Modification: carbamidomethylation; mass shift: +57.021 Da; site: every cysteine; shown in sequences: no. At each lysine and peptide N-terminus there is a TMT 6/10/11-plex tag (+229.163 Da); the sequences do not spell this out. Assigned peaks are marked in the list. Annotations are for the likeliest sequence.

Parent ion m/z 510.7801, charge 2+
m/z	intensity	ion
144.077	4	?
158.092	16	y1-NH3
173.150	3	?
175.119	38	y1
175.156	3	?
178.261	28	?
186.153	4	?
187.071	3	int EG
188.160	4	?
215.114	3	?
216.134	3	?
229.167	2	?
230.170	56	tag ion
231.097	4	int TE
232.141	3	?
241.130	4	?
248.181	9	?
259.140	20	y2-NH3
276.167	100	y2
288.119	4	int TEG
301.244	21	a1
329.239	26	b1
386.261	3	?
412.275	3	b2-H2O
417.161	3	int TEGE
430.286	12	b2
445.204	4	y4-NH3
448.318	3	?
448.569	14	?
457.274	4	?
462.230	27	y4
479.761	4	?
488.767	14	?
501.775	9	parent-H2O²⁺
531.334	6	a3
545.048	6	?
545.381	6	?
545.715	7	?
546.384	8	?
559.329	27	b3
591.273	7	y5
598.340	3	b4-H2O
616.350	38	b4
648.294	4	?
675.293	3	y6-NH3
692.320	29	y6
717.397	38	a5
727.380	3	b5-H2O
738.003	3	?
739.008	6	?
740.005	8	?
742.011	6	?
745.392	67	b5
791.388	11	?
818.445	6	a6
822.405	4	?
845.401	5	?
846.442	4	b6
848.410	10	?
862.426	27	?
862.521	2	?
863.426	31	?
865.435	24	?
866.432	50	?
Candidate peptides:
  VTEGETR, probability 0.98
Calculated mass: 1019.5450 Da | Explained intensity: 64% | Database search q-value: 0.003 | Observed mass: 1019.546 Da | Stretches of unproven order: none

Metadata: Material from Cricetulus griseus was analysed. Experimental condition: tmt channels: CHO-K1-IgG cells, CHL-YN-IgG cells, lung tissue (triplicates); fraction: 23. The proteins had been digested by trypsin. The instrument in this experiment was Orbitrap Fusion Lumos; ions were fragmented by HCD.